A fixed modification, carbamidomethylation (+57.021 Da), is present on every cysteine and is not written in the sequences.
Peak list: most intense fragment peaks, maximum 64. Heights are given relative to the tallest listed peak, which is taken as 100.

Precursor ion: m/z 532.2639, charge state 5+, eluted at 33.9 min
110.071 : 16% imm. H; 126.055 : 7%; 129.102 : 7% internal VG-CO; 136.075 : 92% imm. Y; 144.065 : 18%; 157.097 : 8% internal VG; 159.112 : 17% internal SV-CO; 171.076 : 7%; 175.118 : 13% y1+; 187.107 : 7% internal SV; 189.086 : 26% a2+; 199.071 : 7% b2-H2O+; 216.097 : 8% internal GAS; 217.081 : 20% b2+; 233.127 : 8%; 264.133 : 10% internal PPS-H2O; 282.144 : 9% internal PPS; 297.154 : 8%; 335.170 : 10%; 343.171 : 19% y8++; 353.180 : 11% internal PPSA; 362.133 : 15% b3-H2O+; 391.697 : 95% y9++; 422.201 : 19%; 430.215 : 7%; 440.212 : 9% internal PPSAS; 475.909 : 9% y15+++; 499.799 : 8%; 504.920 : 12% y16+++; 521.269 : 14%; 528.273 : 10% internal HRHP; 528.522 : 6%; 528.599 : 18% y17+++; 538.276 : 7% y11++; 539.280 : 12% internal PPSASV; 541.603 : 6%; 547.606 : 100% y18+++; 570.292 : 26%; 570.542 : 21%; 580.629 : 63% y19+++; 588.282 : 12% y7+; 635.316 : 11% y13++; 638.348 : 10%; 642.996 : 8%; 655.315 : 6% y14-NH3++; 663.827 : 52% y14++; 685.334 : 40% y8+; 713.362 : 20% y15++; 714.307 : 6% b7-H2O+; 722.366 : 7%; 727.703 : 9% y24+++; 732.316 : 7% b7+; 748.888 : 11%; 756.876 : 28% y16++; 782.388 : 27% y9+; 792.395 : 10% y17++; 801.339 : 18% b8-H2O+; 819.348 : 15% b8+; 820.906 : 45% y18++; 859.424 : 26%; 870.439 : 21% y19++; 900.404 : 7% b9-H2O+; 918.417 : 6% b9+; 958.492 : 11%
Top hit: DTYPPSASVVGASVGGHRHPPGGGGGQR [firm]
Calculated monoisotopic mass: 2656.2855 Da | Matched intensity: 80% | Backbone bonds with an ion: 16 of 27 | Order not shown by the fragments: D1-T2, Y3-P4, P5-A7, G16-H17, R18-H19, G22-Q27

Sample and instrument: The sample was prepared from Homo sapiens. Sample details: strain: HEK293; material: cells; method: SILAC labelling; fraction: 11. The proteins underwent trypsin digestion. The peptide ions were fragmented by HCD.